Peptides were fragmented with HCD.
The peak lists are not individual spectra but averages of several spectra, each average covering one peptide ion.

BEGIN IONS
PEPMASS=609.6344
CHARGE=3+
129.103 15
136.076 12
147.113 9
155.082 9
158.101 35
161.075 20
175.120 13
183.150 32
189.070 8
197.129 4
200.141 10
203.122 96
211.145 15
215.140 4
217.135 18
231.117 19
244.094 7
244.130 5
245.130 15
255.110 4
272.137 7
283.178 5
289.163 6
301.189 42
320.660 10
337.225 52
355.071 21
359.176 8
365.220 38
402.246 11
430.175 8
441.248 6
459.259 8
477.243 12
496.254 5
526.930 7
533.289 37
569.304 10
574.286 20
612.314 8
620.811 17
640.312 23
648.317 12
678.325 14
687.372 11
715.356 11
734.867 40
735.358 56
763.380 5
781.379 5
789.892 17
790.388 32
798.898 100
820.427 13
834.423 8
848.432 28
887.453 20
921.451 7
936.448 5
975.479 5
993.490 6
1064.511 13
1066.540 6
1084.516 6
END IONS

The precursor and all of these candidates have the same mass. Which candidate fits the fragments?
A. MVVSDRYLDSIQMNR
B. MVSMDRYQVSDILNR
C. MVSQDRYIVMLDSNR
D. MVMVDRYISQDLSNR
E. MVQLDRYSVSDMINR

E, i.e. MVQLDRYSVSDMINR.

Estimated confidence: 0.99
Ions assigned: 175.12 (y1) | 289.16 (y2) | 402.25 (y3) | 533.29 (y4) | 648.32 (y5) | 834.42 (y7) | 921.45 (y8) | 1084.52 (y9) | 620.81 (y10²⁺) | 678.33 (y11²⁺) | 734.87 (y12²⁺) | 798.90 (y13²⁺) | 848.43 (y14²⁺) | 231.12 (b2) | 359.18 (b3) | 993.49 (b8) | 272.14 (y2-NH3) | 789.89 (y13-H2O²⁺) | 790.39 (y13-NH3²⁺) | 975.48 (b8-H2O) | 203.12 (a2) | 217.14 (int(MI-CO)) | 245.13 (int(MI)) | 136.08 (imm. Y) | 735.36 (y12²⁺ iso1)